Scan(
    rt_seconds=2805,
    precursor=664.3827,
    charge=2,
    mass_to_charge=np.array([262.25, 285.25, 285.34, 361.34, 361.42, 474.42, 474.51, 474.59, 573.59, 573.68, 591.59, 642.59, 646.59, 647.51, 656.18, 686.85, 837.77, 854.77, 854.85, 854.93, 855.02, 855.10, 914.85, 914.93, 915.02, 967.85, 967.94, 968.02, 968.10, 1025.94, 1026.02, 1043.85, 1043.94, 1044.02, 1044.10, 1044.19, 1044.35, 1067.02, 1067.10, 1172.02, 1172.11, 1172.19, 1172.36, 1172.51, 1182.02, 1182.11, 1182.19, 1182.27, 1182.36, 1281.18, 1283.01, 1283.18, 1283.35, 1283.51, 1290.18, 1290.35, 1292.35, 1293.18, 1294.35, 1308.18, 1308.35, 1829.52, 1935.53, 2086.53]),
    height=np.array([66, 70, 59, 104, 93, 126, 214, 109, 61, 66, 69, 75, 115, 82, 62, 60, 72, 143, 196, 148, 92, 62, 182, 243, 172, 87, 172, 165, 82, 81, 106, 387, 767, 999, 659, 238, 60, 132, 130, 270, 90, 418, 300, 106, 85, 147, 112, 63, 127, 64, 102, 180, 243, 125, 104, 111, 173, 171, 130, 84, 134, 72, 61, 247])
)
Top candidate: (+57.02)-VKENNLVIVDK (favoured); or VK(+57.02)ENNLVIVDK (outside chance)
The fragments leave the site open.
Observed mass: 1326.751 Da
Annotation for the first candidate:
262.25 y2
361.34 y3
474.51 y4
573.68 y5
686.85 y6
914.93 y8
1044.02 y9
1172.02 y10
285.34 b2
642.59 b5
854.85 b7
967.94 b8
1067.02 b9
1182.11 b10
591.59 b10++
1026.02 y9-H2O
837.77 b7-NH3

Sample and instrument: The study covers Mycoplasmoides genitalium G37 and Mycoplasma mycoides subsp. capri str. GM12. The sample: strain: JCVI-Syn3A; material: membrane-enriched cell fraction; genotype: synthetic minimal genome; medium: SP4 medium with 3 mg/mL maltose; time: stationary phase; extract: trypsin/Lys-C digest, C18 cleanup. Digest: trypsin. The measurements were made on LTQ Orbitrap Velos Pro. Low-resolution MS/MS; allow 0.5 m/z on fragment masses.